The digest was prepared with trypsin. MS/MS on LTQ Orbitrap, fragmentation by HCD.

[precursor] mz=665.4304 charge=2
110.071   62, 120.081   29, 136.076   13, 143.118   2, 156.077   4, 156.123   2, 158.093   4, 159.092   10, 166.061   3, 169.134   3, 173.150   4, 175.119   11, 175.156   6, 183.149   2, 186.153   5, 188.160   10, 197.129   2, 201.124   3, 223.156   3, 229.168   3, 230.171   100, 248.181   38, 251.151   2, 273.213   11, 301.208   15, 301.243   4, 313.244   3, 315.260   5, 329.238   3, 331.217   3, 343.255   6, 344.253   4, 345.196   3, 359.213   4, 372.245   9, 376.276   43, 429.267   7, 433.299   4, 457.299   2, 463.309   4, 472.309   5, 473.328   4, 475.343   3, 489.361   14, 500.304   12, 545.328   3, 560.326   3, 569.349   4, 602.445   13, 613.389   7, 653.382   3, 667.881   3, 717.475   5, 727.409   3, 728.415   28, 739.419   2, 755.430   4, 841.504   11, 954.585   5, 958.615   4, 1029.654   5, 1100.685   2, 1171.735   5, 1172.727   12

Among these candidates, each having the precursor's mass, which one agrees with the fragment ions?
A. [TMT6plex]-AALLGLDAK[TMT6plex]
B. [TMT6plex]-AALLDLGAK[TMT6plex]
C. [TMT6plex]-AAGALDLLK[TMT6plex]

Answer C: [TMT6plex]-AAGALDLLK[TMT6plex]. Count of matched b and y ions: 6 for A, 6 for B and 14 for C.

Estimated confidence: 99%
Fragment annotation:
230.17 tag ion
376.28 y1
728.42 b6
301.21 b1
489.36 y2
602.45 y3
500.30 b4
273.21 a1
841.50 b7
372.25 b2
613.39 b5
429.27 b3
717.48 y4
954.59 b8
472.31 a4
1029.65 y8
958.62 y7
344.25 a2